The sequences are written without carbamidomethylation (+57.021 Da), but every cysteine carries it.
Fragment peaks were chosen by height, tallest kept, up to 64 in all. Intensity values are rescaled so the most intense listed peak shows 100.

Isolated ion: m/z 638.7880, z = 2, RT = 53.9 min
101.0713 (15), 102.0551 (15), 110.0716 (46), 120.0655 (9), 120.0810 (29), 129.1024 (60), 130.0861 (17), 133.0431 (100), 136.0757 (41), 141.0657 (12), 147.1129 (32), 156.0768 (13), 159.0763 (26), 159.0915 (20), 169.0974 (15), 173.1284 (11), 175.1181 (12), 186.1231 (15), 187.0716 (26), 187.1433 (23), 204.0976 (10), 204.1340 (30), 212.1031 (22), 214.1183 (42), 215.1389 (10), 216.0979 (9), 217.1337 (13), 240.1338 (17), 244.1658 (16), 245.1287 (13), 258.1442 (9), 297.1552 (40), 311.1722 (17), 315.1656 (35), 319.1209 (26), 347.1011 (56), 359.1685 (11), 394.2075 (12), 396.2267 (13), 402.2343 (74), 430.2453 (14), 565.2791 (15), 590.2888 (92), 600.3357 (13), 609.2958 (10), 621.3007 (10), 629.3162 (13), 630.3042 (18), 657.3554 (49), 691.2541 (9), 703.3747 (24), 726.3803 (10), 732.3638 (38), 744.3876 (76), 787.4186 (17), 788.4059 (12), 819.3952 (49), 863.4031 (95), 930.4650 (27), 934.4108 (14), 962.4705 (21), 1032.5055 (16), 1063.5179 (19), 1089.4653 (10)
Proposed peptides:
* GECWSGPTPTGK	confident, 99%
Molecular formula: C54H81N15O19S
Calculated monoisotopic mass: 1275.5554 Da
Precursor error: +4.7 ppm
Observed mass: 1275.561 Da
Ion assignments:
y1	147.1129
y2	204.1340
y4	402.2343
y6	600.3357
y7	657.3554
y8	744.3876
y9	930.4650
b2	187.0716
b3	347.1011
y1-H2O	129.1024
y1-NH3	130.0861
y2-H2O	186.1231
y8-H2O	726.3803
a2	159.0763
imm. E	102.0551
imm. C(cam)	133.0431
imm. W	159.0915

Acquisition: Source organism: Nematostella vectensis. Proteolysis: trypsin. Spectra from Q Exactive, fragmentation method HCD.